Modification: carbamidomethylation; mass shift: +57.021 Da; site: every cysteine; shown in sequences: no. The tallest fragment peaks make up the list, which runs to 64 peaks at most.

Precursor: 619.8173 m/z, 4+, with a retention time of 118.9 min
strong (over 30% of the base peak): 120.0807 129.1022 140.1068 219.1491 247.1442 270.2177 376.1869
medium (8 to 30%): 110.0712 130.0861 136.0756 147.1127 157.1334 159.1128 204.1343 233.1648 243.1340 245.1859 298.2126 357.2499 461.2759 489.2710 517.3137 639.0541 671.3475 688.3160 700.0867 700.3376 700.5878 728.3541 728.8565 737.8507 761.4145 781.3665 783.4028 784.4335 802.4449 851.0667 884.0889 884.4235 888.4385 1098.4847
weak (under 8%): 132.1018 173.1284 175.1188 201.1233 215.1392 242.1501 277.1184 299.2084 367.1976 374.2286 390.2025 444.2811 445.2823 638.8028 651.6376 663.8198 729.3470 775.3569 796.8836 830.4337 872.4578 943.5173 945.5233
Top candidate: KGIAFPTSISVNNCVCHFSPLK
ID confidence: confident
Modified residues: only the fixed ones | Elemental formula: C110H174N30O31S2 | Precursor mass error: -0.1 ppm | Intensity explained: 25% | Cleavages seen: 10 of 21 | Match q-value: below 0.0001 | Protein match: Proliferation-associated protein 2G4 (PA2G4, Q9UQ80) | Protein's organism: Homo sapiens | Stretches of unproven order: K1-I3, A4-F5, P6-S8, N12-V15, C16-F18, P20-L21
Peaks accounted for:
147.11 y(1)
357.25 y(3)
444.28 y(4)
888.44 y(7)
688.32 y(11) 2+
737.85 y(12) 2+
781.37 y(13) 2+
299.21 b(3)
517.31 b(5)
802.44 b(8)
129.10 y(1)-H2O
130.09 y(1)-NH3
784.43 b(8)-H2O
242.15 internal GIA
110.07 immonium H
120.08 immonium F

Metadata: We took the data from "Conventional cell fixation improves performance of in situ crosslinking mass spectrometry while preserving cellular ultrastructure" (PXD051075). The study covers Escherichia coli and Homo sapiens. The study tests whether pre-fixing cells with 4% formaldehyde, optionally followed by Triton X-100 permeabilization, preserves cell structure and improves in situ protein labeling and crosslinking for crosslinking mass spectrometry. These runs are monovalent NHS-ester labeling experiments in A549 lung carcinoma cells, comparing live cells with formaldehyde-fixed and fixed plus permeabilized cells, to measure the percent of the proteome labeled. The enzyme used for digestion was trypsin. These are HCD spectra acquired on Orbitrap Eclipse.